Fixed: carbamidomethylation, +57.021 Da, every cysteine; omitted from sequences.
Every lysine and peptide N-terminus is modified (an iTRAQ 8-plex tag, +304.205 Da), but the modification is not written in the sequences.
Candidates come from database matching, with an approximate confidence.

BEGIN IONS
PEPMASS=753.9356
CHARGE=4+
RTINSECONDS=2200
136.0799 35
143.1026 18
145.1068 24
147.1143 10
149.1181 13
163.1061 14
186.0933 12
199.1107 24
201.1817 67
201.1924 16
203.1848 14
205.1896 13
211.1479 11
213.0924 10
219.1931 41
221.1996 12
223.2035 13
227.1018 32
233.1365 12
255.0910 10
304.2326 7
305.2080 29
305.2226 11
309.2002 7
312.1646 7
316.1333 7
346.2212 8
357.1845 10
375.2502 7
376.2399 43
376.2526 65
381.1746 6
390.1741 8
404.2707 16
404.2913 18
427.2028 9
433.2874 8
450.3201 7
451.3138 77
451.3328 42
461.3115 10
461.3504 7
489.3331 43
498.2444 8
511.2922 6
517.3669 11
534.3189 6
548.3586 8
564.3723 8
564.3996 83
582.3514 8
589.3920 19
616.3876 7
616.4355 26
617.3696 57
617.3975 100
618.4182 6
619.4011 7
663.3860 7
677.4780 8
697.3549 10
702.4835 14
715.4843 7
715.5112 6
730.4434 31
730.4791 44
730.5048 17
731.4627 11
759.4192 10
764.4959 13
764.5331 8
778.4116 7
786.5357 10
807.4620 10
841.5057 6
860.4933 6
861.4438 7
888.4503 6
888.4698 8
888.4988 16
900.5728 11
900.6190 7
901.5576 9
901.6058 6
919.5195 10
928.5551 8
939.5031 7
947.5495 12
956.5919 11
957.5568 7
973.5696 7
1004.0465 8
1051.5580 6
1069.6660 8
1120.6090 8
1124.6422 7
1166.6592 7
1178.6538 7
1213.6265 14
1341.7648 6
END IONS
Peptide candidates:
  ALQLPEYPDKNELETVLK	99%
Modified residues: only the fixed ones
Calculated monoisotopic mass: 3011.7311 Da
Precursor error: -5.9 ppm
Matched intensity: 30%
Labelled peaks:
451.3138: y1
564.3996: y2
764.5331: y4
841.5057: y9++
947.5495: y11++
376.2526: b1
489.3331: b2
617.3975: b3
730.4791: b4
1004.0465: b12++
1166.6592: b15-H2O++
589.3920: a3
702.4835: a4
888.4698: int PDKNE

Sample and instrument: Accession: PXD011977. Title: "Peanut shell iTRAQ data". The specimen is from Arachis hypogaea. Sample conditions: run type: fraction series; material: shell; extract: high-pH reversed-phase peptide fraction; itraq channels: mixed treatment conditions. Digestion was done with trypsin. The experiment used TripleTOF 5600 as its mass spectrometer.